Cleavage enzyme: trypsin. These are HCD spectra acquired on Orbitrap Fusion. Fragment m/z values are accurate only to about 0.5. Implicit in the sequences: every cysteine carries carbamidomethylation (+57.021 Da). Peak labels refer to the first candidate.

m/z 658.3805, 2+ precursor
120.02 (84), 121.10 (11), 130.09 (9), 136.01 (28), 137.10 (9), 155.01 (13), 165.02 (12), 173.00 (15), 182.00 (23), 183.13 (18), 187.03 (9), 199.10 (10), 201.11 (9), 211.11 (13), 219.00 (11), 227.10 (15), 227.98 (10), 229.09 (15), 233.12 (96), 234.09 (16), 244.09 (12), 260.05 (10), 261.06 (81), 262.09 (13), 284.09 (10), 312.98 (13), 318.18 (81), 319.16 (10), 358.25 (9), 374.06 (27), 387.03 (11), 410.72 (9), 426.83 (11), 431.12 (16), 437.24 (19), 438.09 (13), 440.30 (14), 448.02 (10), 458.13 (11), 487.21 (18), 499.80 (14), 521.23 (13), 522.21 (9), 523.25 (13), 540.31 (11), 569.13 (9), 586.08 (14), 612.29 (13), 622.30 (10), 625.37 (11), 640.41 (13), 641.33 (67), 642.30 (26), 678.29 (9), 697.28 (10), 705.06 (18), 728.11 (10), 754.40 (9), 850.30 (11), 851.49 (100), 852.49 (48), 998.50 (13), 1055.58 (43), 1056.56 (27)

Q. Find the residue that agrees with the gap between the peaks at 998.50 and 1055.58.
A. The step is 57.08; glycine (G) has residue mass 57.02 and matches it.

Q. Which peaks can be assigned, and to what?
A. 155.01: y1 +K[Label:13C(6)15N(2)], 284.09: y2 +E, 431.12: y3 +F, 641.33: y5 +PI, 851.49: y7 +PL, 998.50: y8 +F, 499.80: y8(2+), 1055.58: y9 +G, 261.06: b2 +FL, 318.18: b3 +G, 233.12: a2, 437.24: a4, 754.40: y6 or b7-H2O, 642.30: y5 13C, 852.49: y7 13C, 1056.56: y9 13C

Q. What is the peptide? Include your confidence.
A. {"FLGFPLPIFEK[Label:13C(6)15N(2)]": "99%"}